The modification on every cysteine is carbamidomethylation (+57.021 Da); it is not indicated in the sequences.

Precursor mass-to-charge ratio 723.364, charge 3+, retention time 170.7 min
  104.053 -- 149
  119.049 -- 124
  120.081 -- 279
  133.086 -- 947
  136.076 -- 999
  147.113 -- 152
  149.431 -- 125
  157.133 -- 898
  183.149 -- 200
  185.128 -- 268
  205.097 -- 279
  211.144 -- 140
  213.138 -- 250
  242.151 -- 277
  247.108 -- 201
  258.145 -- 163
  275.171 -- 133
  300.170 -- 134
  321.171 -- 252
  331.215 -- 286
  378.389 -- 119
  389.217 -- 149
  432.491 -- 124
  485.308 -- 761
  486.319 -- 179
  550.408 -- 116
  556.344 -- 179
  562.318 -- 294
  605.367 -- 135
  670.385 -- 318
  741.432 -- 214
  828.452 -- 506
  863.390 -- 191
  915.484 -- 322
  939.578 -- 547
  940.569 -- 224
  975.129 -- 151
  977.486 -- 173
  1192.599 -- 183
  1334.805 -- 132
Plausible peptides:
#1 AIGFIDDMINYSSANAPLQK | secure
Modifications: none
Share of listed intensity explained: 60%
Backbone bonds with an ion: 13 of 19
Taxon: Physcomitrium patens
Observed mass: 2167.070 Da
Stretches of unproven order: A1-I2, I5-M8, N10-Y11, P17-L18
Labelled peaks:
  104.053 -- 149 <imm(M)>
  119.049 -- 124 <n/a>
  120.081 -- 279 <imm(F)>
  133.086 -- 947 <n/a>
  136.076 -- 999 <imm(Y)>
  147.113 -- 152 <y1>
  149.431 -- 125 <n/a>
  157.133 -- 898 <a2>
  183.149 -- 200 <int(PL-CO)>
  185.128 -- 268 <b2>
  205.097 -- 279 <int(GF)>
  211.144 -- 140 <int(PL)>
  213.138 -- 250 <n/a>
  242.151 -- 277 <b3>
  247.108 -- 201 <n/a>
  258.145 -- 163 <y2-NH3>
  275.171 -- 133 <y2>
  300.170 -- 134 <n/a>
  321.171 -- 252 <n/a>
  331.215 -- 286 <n/a>
  378.389 -- 119 <n/a>
  389.217 -- 149 <b4>
  432.491 -- 124 <n/a>
  485.308 -- 761 <y4>
  486.319 -- 179 <n/a>
  550.408 -- 116 <n/a>
  556.344 -- 179 <y5>
  562.318 -- 294 <n/a>
  605.367 -- 135 <n/a>
  670.385 -- 318 <y6>
  741.432 -- 214 <y7>
  828.452 -- 506 <y8>
  863.390 -- 191 <b8>
  915.484 -- 322 <y9>
  939.578 -- 547 <n/a>
  940.569 -- 224 <n/a>
  975.129 -- 151 <n/a>
  977.486 -- 173 <n/a>
  1192.599 -- 183 <y11>
  1334.805 -- 132 <n/a>

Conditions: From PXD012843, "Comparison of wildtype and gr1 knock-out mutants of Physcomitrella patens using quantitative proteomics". The sample comes from Physcomitrium patens. The sample: material: protonema; treatment: high light; time: 1 h; mixed genotypes: wild type background (plastid roGFP2 sensor line) and gr1 knockout. Proteolysis: trypsin. Fragmentation was carried out by HCD, with Q Exactive as the instrument.